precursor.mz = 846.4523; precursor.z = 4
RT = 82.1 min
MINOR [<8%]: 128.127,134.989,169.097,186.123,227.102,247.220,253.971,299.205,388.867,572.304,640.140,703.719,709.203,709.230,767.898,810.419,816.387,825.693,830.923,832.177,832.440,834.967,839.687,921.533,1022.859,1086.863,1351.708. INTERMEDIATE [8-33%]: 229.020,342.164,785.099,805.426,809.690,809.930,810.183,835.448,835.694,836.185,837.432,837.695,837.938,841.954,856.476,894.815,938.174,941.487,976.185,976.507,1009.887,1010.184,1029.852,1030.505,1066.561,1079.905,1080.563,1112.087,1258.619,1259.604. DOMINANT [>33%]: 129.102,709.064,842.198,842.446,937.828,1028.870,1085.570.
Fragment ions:
m/z 169.097: b2-NH3
m/z 186.123: b2
m/z 299.205: b3
m/z 572.304: b6
m/z 709.064: y17+++
m/z 785.099: y19+++
m/z 841.954: precursor-H2O++++
m/z 842.198: precursor-NH3++++
m/z 842.446: precursor-NH3++++ M+1
m/z 856.476: y21+++
m/z 894.815: y22+++
m/z 937.828: y23+++
m/z 941.487: y15-NH3++
m/z 976.185: y24+++
m/z 1028.870: y26+++
m/z 1030.505: b10
m/z 1066.561: y27+++
m/z 1085.570: y28+++
m/z 1112.087: y18-NH3++
m/z 1258.619: b12
m/z 1351.708: b24-NH3++
Candidate: KGLGTDEDTIIDIITHRSNVQRQQIRQTF
Estimated confidence: strong, 90%
Chemical formula: C144H240N46O48; Calculated monoisotopic mass: 3381.7753 Da; Share of listed intensity explained: 57%; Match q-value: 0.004

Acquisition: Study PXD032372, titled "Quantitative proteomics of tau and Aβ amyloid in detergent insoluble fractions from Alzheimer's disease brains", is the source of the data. The sample was prepared from Homo sapiens. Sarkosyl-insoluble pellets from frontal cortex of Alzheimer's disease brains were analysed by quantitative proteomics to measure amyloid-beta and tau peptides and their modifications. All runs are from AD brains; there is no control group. Sample conditions: material: frontal cortex; clinical group: Alzheimer's disease. Peptides were generated by digestion with Lys-N. Fragmentation: HCD; instrument: Orbitrap Eclipse.